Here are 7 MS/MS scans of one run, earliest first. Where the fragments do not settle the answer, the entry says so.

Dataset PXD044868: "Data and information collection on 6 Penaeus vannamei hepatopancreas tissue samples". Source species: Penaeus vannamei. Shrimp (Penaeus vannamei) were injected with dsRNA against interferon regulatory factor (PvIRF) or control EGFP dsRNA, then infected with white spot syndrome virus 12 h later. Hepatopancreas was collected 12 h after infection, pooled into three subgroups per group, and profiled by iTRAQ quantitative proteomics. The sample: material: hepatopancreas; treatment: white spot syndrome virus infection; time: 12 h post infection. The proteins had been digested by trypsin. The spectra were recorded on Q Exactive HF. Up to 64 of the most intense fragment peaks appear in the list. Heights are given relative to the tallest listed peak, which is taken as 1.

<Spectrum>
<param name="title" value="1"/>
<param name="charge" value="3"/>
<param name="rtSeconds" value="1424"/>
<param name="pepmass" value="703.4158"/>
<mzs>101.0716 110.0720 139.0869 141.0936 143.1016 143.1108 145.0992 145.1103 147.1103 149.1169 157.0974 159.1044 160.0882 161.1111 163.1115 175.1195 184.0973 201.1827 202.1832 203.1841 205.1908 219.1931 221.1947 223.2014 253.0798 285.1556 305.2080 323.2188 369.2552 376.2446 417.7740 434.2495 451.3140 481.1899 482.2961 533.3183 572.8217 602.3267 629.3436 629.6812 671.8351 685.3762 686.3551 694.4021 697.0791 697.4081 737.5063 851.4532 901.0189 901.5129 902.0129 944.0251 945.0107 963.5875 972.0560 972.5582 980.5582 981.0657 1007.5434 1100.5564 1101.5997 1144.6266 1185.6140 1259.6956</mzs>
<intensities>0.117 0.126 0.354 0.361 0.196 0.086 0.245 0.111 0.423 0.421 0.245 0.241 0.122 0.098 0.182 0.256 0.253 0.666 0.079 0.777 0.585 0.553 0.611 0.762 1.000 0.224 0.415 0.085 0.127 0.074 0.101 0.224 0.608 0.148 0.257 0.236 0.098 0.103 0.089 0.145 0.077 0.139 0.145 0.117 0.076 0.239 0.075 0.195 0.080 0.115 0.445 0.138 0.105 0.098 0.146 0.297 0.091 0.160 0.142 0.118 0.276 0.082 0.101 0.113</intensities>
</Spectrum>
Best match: (itraq8)-K(itraq8)YEDEINK(itraq8)R selected as M+1
How sure: 0.35
Runners-up: none in contention
Peak annotations: 305.2080 [intact tag], 482.2961 [y5(2+)], 175.1195 [y1], 697.4081 [precursor-NH3(3+)], 685.3762 [b6-NH3(2+)], 369.2552 [b1(2+)], 417.7740 [y4(2+)], 963.5875 [y5], 572.8217 [b4(2+)], 1144.6266 [b4], 697.0791 [precursor-H2O(3+)], 737.5063 [b1]

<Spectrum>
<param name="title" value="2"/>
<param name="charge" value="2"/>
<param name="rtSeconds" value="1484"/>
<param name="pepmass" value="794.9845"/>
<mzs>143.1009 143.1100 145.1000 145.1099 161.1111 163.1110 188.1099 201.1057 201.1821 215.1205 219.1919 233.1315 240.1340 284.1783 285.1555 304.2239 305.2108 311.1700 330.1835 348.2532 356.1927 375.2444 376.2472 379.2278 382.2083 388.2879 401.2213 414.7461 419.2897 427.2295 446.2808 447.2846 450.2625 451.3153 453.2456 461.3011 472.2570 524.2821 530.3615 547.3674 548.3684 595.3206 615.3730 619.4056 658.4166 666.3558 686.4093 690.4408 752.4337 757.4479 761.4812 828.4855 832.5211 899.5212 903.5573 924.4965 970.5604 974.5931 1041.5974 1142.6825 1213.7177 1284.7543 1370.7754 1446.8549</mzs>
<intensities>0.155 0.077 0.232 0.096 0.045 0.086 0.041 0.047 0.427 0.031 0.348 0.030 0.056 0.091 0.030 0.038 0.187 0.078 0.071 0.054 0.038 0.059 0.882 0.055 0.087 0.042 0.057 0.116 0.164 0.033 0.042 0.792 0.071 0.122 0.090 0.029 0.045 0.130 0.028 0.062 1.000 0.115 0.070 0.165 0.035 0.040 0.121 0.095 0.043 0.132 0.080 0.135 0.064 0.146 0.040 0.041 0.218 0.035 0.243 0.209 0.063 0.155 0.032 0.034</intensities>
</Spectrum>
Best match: (itraq8)-AAPAAAAAAAPK(itraq8)
How sure: 0.99
Runners-up: none in contention
Molecular formula: C57[13C]14H121N19[15N]2O19 | Share of listed intensity explained: 64% | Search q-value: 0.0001
Peak annotations: 548.3684 [y2], 376.2472 [b1], 447.2846 [b2], 1041.5974 [b10], 970.5604 [b9], 1142.6825 [y10], 305.2108 [intact tag], 619.4056 [y3], 419.2897 [a2], 899.5212 [b8], 828.4855 [b7], 757.4479 [b6], 451.3153 [y1], 686.4093 [b5], 690.4408 [y4], 453.2456 [int(PAAAAA)], 382.2083 [int(PAAAA)], 761.4812 [y5], 311.1700 [int(APAA)], 615.3730 [b4], 832.5211 [y6], 1213.7177 [y11], 240.1340 [int(APA)], 348.2532 [a1], 903.5573 [y7], 658.4166 [a5], 974.5931 [y8], 285.1555 [int(AAAA)], 530.3615 [y2-H2O]

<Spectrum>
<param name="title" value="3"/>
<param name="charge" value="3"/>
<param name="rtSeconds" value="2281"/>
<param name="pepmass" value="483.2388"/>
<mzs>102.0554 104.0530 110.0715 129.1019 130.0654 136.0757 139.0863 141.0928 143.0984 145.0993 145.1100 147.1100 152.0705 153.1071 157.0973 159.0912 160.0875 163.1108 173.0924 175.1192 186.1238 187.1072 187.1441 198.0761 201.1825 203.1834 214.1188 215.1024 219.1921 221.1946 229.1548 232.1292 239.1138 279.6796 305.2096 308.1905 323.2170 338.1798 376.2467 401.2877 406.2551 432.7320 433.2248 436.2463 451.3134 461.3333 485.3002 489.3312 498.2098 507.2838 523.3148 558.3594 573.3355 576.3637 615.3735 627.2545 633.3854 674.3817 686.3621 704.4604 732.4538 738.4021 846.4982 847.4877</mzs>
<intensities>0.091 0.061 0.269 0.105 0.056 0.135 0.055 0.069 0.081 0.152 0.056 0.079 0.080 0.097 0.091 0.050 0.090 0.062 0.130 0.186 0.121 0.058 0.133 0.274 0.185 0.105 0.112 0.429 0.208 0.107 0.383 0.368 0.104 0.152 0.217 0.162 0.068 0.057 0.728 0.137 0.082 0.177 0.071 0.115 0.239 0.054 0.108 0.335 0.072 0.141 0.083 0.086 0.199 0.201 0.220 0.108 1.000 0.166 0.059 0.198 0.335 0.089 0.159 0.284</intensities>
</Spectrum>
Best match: HTVC(cam)EFTGDILR
How sure: 0.90
Runners-up: none in contention
Molecular formula: C62H98N18O20S | Share of listed intensity explained: 13% | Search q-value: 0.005
Peak annotations: 110.0715 [H immonium], 573.3355 [y5], 175.1192 [y1], 674.3817 [y6], 401.2877 [y3], 627.2545 [b5], 239.1138 [b2], 102.0554 [E immonium], 498.2098 [b4], 338.1798 [b3]

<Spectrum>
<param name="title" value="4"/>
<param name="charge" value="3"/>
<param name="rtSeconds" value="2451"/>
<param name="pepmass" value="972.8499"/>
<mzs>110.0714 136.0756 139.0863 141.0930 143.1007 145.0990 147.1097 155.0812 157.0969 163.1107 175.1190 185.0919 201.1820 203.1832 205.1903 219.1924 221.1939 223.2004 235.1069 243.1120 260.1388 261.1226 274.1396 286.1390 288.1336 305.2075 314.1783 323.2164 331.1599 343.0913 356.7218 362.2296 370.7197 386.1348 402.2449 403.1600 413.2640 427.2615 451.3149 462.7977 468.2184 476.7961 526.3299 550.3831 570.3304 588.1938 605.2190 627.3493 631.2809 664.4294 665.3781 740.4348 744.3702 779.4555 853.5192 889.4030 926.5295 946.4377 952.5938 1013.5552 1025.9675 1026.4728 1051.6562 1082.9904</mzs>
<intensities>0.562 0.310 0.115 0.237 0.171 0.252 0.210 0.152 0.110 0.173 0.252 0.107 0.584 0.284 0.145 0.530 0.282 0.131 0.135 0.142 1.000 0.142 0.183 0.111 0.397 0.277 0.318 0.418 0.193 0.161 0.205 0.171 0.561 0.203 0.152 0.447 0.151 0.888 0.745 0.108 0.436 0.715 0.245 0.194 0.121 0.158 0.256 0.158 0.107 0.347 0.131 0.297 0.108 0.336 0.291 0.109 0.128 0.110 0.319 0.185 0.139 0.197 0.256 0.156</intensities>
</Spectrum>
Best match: (itraq8)-GAHGIIVVYDTTDQESFN(deam)NVK(itraq8)
How sure: 0.95
Runners-up: none in contention
Molecular formula: C115[13C]14H202N32[15N]2O42 | Share of listed intensity explained: 43% | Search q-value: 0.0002
Peak annotations: 427.2615 [b6(2+)], 451.3149 [y1], 476.7961 [b7(2+)], 110.0714 [H immonium], 370.7197 [b5(2+)], 664.4294 [y3], 779.4555 [y4], 952.5938 [b7], 314.1783 [b4(2+)], 136.0756 [Y immonium], 740.4348 [b5], 853.5192 [b6], 1051.6562 [b8], 526.3299 [b8(2+)], 550.3831 [y2], 1013.5552 [y6], 362.2296 [b1], 627.3493 [b4], 235.1069 [int(SF)], 665.3781 [b10(2+)], 926.5295 [y5], 570.3304 [b3]

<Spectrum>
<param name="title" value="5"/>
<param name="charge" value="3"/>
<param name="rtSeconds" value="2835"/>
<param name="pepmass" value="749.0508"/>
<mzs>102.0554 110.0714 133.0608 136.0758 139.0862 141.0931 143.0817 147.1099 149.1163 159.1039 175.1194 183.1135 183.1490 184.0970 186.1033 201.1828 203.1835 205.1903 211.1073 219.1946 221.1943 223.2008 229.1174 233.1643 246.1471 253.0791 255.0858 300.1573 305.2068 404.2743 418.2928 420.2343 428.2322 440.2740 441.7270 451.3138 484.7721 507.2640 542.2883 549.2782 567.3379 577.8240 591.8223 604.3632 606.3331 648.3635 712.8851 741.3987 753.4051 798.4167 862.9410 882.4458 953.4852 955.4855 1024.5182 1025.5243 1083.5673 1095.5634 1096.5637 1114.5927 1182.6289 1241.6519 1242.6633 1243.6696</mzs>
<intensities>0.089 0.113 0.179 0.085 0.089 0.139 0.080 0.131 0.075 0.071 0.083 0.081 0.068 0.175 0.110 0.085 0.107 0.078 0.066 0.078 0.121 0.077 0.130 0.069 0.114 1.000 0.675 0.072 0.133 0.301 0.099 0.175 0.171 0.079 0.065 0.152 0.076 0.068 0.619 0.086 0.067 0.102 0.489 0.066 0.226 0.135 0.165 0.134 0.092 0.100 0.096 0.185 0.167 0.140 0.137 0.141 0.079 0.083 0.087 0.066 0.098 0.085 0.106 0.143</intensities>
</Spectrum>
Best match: (itraq8)-LGEHNIDVLEGNEQFIN
How sure: 0.99
Runners-up: none in contention
Molecular formula: C91[13C]7H153N26[15N]O33 | Share of listed intensity explained: 31% | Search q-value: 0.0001
Peak annotations: 542.2883 [b7(2+)], 591.8223 [b8(2+)], 133.0608 [y1], 428.2322 [b5(2+)], 712.8851 [b10(2+)], 648.3635 [b9(2+)], 741.3987 [b11(2+)], 229.1174 [y2-NH3], 246.1471 [y2], 110.0714 [H immonium], 798.4167 [b12(2+)], 418.2928 [b1], 1182.6289 [b8], 862.9410 [b13(2+)], 102.0554 [E immonium], 1083.5673 [b7], 484.7721 [b6(2+)], 604.3632 [b3]

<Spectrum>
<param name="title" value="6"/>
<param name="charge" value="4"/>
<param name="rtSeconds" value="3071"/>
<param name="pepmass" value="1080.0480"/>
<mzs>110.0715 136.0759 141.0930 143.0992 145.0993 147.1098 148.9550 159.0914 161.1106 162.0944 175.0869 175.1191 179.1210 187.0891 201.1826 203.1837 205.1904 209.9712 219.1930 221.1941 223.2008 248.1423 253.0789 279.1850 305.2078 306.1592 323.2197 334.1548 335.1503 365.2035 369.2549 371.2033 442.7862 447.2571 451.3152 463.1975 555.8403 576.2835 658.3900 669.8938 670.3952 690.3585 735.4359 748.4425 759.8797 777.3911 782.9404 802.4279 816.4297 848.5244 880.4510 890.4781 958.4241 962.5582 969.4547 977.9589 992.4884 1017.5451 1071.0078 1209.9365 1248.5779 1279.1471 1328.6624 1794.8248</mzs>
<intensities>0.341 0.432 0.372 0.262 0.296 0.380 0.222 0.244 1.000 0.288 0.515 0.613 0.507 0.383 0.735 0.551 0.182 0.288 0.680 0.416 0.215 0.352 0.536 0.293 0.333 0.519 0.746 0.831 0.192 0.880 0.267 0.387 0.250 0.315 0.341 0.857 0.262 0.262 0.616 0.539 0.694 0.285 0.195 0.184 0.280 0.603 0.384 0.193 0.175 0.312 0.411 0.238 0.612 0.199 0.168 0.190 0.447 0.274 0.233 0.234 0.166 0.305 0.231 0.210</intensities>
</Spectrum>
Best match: (itraq8)-FWEIISDEHGIQPSGEYTSGVDK(itraq8)DLMDLQLER selected as M+1
How sure: 0.60
Runners-up: none in contention
Peak annotations: 658.3900 [y5], 175.1191 [y1], 992.4884 [b15-NH3(2+)], 136.0759 [Y immonium], 880.4510 [b12(2+)], 782.9404 [y10(2+)], 110.0715 [H immonium], 1279.1471 [y20(2+)], 759.8797 [b10(2+)], 1017.5451 [y8], 159.0914 [W immonium], 816.4297 [b11(2+)]

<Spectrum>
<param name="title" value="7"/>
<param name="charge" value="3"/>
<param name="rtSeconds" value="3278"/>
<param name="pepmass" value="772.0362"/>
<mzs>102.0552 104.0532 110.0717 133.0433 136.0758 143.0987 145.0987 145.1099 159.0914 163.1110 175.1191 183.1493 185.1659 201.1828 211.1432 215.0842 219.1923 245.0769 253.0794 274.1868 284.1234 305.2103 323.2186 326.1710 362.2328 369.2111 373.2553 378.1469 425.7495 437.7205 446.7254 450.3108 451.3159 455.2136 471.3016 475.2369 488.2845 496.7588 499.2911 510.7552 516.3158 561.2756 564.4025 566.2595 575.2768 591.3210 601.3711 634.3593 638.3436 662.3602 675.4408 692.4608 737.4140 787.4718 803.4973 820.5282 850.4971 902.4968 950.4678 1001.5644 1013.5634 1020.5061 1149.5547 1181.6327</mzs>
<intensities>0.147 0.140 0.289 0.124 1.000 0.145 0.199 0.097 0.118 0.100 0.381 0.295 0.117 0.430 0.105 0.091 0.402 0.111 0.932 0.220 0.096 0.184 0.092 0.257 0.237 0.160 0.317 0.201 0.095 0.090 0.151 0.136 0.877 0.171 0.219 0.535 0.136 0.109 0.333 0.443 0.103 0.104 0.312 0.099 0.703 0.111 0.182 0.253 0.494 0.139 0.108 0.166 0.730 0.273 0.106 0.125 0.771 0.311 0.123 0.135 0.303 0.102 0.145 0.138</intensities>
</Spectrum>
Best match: (itraq8)-GHYTEGAELVDSVMDVMR selected as M+1
How sure: 0.55
Runners-up: none in contention
Peak annotations: 136.0758 [Y immonium], 575.2768 [b8(2+)], 475.2369 [b6(2+)], 510.7552 [b7(2+)], 175.1191 [y1], 499.2911 [b2], 110.0717 [H immonium], 634.3593 [a3], 362.2328 [b1], 471.3016 [a2], 305.2103 [intact tag], 446.7254 [b5(2+)], 102.0552 [E immonium], 1149.5547 [b8], 104.0532 [M immonium], 662.3602 [b3], 1020.5061 [b7], 437.7205 [b5-H2O(2+)]